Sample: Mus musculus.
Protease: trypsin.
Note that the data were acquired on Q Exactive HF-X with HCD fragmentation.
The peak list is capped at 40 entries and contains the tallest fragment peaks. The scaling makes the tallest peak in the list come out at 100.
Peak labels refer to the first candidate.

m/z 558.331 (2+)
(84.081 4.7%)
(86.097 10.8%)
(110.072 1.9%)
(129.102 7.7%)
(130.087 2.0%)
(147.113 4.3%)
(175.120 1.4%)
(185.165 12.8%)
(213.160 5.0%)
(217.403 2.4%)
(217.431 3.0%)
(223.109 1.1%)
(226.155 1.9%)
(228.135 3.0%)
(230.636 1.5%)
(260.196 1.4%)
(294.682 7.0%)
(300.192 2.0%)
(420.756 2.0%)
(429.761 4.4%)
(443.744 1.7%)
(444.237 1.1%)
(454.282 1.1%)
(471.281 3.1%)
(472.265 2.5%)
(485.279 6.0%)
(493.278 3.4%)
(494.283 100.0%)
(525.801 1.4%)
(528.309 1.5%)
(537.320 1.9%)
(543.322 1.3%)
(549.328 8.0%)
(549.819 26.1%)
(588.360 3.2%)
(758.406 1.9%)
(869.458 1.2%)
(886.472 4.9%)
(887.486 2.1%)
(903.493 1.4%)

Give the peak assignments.
* 147.113 = y1 +K
* 588.360 = y4 +RRE
* 294.682 = y4^2+
* 903.493 = y7 +SVE
* 213.160 = b2 +IV
* 300.192 = b3 +S
* 420.756 = b7^2+
* 485.279 = b8^2+ +E
* 129.102 = y1-18
* 130.087 = y1-17
* 886.472 = y7-17
* 443.744 = y7-17^2+
* 493.278 = y8-17^2+
* 185.165 = a2
* 549.328 = precursor-18^2+
* 549.819 = precursor-17^2+
* 84.081 = imm(K-17)
* 86.097 = imm(L/I)

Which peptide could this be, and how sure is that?
IVSVERREK (0.98)

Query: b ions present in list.
b2, b3, b7 and b8.

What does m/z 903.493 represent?
m/z 903.493 is identified as y7, representing the last 7 residues (SVERREK), charge 1+.

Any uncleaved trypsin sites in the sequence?
The peptide has 2, after R6 and R7.

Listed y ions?
y1, y4 and y7.